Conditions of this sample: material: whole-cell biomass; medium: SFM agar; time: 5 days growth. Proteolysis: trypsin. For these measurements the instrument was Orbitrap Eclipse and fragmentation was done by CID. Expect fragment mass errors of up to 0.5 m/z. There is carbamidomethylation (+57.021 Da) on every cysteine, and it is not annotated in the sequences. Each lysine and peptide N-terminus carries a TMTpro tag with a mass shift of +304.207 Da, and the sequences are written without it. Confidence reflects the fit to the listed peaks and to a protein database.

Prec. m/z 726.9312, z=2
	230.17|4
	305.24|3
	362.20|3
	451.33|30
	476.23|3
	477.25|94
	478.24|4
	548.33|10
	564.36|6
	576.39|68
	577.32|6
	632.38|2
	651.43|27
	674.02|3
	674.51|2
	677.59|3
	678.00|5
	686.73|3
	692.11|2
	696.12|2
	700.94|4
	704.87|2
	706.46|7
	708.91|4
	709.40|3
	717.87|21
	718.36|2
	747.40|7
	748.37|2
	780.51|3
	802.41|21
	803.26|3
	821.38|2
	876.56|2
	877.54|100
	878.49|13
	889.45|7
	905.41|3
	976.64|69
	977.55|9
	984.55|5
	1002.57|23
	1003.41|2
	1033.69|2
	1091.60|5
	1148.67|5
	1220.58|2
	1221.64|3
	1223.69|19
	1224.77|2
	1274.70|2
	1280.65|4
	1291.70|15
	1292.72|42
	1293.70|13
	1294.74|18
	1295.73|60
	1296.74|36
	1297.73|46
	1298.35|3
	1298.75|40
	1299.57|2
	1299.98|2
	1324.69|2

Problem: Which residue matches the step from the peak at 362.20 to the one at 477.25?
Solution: The residue mass of aspartate (D) is 115.03, which matches the gap of 115.05.

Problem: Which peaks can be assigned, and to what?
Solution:
- y1, 451.33
- y2, 564.36
- y3, 651.43
- y4, 780.51
- y5, 877.54
- y6, 976.64
- y7, 1091.60
- b1, 362.20
- b2, 477.25
- b3, 576.39
- b5, 802.41
- b6, 889.45
- b7, 1002.57
- b7-18, 984.55
- a3, 548.33
- parent-18(2+), 717.87
- b2 M+1, 478.24
- b3 M+1, 577.32
- b5 M+1, 803.26
- y5 M+1, 878.49
- y6 M+1, 977.55
- b7 M+1, 1003.41

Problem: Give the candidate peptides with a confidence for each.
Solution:
#1 GDVPESLK (0.99)

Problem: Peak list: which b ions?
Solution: b1, b2, b3, b5, b6 and b7.

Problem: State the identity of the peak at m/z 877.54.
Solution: The ion at m/z 877.54 is y5, corresponding to the last 5 residues (PESLK), charge 1+.

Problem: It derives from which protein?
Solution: Chaperone protein ClpB (clpB, A0A291QCB4), residues 227 to 234.

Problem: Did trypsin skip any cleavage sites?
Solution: It has none.